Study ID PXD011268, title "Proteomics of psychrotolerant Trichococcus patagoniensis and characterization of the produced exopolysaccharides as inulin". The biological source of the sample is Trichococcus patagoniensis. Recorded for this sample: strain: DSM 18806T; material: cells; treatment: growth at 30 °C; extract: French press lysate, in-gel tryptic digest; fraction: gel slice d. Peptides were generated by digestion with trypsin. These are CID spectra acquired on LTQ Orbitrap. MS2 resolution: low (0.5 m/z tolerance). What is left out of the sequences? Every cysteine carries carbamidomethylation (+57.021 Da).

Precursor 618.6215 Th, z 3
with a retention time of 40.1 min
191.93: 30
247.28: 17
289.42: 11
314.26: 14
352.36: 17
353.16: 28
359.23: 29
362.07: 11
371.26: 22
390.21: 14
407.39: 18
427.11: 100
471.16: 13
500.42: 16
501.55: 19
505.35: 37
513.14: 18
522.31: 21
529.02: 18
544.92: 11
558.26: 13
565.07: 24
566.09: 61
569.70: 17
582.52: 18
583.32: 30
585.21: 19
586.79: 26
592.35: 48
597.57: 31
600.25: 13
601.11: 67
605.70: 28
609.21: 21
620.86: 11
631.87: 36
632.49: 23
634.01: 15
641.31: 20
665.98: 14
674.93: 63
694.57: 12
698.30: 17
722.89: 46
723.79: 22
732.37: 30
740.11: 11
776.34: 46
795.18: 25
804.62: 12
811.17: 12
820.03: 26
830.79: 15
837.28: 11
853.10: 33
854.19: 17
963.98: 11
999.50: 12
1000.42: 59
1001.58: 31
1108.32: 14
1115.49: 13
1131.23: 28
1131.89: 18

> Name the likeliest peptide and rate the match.
TLGQENPIFMMSDSGAR
P(correct): 99%

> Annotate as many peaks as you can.
y(4)+ (390.21), y(5)+ (505.35), y(6)+ (592.35), y(9)++ (501.55), b(5)+ (529.02), b(7)+ (740.11), b(8)++ (427.11), b(9)+ (1000.42), b(10)++ (566.09), b(11)++ (631.87), b(14)++ (776.34), b(9)+ isotope (1001.58)

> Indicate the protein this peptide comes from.
DNA-directed RNA polymerase subunit beta' (rpoC, A0A2T5IJC0), residues 719 to 735.

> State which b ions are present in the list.
b5, b7, b8, b9, b10, b11 and b14.

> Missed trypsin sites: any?
Missed cleavages: none.